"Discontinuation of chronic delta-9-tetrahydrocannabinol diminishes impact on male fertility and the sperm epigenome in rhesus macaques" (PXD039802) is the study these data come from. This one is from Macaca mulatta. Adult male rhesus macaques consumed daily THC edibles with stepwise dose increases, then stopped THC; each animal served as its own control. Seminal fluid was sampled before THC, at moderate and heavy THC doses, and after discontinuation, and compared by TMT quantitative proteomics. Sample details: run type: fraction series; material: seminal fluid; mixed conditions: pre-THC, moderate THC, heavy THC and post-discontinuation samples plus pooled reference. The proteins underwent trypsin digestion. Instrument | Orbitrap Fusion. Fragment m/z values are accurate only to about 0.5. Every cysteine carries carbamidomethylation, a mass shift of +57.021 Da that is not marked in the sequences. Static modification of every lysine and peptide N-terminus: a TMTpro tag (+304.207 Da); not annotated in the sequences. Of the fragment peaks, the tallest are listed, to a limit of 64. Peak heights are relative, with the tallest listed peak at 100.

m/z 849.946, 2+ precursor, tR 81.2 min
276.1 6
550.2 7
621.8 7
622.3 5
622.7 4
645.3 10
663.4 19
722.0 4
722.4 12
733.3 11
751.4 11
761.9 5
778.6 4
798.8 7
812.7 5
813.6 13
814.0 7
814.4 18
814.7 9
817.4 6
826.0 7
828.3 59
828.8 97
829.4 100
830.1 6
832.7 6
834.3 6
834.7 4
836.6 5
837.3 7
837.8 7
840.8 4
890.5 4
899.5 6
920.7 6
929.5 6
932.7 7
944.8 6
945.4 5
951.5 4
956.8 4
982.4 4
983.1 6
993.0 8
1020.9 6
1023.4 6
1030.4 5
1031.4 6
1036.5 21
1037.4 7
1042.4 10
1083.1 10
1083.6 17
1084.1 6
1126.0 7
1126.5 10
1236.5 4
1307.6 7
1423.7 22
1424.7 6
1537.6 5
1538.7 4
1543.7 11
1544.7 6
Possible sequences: {"SASIPCFLAGDTR": "90%"}
Modifications: only the fixed ones
Bond coverage: 5 of 12
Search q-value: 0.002
Ions assigned: y2 = 276.1; y9 = 1036.5; y11 = 1236.5; y12 = 1307.6; b3 = 550.2; b4 = 663.4; b11 = 1423.7; b4-H2O = 645.3; y9 13C = 1037.4; b11 13C = 1424.7